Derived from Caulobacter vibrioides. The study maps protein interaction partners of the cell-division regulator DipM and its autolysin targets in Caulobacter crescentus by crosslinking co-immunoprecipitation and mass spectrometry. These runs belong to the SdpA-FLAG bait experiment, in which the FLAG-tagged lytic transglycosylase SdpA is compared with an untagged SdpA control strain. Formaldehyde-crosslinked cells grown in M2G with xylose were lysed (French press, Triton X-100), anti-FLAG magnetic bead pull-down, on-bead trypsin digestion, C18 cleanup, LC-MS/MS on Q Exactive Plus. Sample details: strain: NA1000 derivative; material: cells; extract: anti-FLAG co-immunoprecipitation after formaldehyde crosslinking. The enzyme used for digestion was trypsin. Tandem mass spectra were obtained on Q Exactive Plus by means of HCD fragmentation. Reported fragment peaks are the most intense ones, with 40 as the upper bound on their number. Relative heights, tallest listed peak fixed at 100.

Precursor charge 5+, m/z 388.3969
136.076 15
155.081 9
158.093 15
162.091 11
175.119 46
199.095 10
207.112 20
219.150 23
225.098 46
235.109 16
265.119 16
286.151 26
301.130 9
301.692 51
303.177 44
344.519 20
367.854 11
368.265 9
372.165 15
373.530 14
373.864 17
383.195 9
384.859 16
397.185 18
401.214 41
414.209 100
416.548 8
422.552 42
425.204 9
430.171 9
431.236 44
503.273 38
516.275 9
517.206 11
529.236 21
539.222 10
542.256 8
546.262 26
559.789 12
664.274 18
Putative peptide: VFSHYEPHKGPIDQQR
Confidence: probable, 90%
Also possible: none found
Molecular formula: C87H128N26O25
Error: -3.2 ppm
Intensity explained: 58%
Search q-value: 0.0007
Protein: Large ribosomal subunit assembly factor BipA (bipA, A0A0H3C6J8)
Position in protein: 475-490
Organism: Caulobacter vibrioides
Precursor neutral mass: 1936.948 Da
Residues the ladder does not order: V1-I12
Fragment ions:
y1	175.12
y2	303.18
y3	431.24
y4	546.26
y1-NH3	158.09
y2-NH3	286.15
y3-NH3	414.21
y4-NH3	529.24
y4-NH3++	265.12
a2	219.15
GP internal	155.08
FS-CO internal	207.11
SH internal	225.10
FS internal	235.11
HY internal	301.13
FSH internal	372.17
GPID internal	383.20
HYE internal	430.17
SHYE internal	517.21
imm. Y	136.08